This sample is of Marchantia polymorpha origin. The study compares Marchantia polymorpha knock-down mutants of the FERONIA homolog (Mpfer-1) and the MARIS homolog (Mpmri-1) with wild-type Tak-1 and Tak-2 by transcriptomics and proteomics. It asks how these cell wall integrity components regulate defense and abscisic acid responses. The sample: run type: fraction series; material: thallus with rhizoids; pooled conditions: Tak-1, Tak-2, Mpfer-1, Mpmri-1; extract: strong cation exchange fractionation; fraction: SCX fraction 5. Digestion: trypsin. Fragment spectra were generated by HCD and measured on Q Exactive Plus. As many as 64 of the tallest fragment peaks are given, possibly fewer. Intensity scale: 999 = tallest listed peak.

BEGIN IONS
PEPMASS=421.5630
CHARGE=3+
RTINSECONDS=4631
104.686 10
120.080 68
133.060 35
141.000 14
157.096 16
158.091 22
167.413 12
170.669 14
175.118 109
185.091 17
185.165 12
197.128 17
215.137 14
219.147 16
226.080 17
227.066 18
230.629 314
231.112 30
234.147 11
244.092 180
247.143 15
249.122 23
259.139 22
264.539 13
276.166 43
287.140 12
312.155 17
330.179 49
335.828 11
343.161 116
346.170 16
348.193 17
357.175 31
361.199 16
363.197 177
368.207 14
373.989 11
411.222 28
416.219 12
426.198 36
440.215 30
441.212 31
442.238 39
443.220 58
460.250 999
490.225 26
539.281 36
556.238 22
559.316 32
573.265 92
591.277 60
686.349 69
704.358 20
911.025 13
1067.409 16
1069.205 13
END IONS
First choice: DQVFTLVPSTR [confident]
Calculated monoisotopic mass: 1261.6667 Da
Mass error: +0.4 ppm
Share of listed intensity explained: 85%
Bonds covered: 9 of 10
From protein: Ricin B lectin domain-containing protein (AXG93_2646s1090, A0A176W4Q4)
Position in protein: 237-247
Protein's organism: Marchantia polymorpha
Neutral mass: 1261.667 Da
Order taken from the database: D1-Q2
Peak labels: 175.118 [y1], 276.166 [y2], 363.197 [y3], 460.250 [y4], 230.629 [y4^2], 559.316 [y5], 244.092 [b2], 343.161 [b3], 490.225 [b4], 591.277 [b5], 704.358 [b6], 158.091 [y1-NH3], 259.139 [y2-NH3], 346.170 [y3-NH3], 442.238 [y4-H2O], 443.220 [y4-NH3], 226.080 [b2-H2O], 227.066 [b2-NH3], 573.265 [b5-H2O], 686.349 [b6-H2O], 157.096 [internal PS-CO], 185.091 [internal PS], 197.128 [internal VP], 215.137 [internal TL], 219.147 [internal VF-CO], 231.112 [internal FT-H2O], 247.143 [internal VF], 249.122 [internal FT], 330.179 [internal VFT-H2O], 348.193 [internal VFT], 120.080 [Imm-F]